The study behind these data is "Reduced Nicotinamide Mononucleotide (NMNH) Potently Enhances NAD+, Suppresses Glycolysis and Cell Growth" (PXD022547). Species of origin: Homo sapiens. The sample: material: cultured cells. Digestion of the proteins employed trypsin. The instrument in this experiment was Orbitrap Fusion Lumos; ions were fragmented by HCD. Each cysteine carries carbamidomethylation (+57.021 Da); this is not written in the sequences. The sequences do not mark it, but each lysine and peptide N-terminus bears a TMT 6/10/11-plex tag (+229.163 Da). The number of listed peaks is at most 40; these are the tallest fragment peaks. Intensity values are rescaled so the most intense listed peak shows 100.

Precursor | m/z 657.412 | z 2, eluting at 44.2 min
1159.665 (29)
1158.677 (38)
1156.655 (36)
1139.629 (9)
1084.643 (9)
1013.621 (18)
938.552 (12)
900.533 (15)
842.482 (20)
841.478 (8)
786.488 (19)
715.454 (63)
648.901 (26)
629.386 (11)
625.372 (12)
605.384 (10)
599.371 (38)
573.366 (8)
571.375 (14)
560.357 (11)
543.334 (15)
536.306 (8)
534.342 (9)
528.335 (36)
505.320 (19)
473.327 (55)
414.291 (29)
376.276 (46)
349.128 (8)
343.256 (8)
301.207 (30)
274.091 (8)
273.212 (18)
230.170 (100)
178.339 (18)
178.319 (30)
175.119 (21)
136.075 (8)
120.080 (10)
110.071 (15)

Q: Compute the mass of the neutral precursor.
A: It is 1312.809 Da, since (m/z − 1.00728) × 2 gives that value.

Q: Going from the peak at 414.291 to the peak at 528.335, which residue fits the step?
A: A difference of 114.044 is observed; it matches asparagine (N), residue mass 114.043.

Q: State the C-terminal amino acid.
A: Lysine, i.e. K.

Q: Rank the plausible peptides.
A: ALNAPIEK
Assignment confidence: near certain

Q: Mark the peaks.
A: 230.170 -> whole tag; 273.212 -> a1; 301.207 -> b1; 376.276 -> y1; 414.291 -> b2; 505.320 -> y2; 528.335 -> b3; 571.375 -> a4; 599.371 -> b4; 648.901 -> p-NH3(2+); 715.454 -> y4; 786.488 -> y5; 900.533 -> y6; 938.552 -> b7; 1013.621 -> y7

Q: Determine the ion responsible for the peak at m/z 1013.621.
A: m/z 1013.621, ion y7, the last 7 residues (LNAPIEK), charge 1+.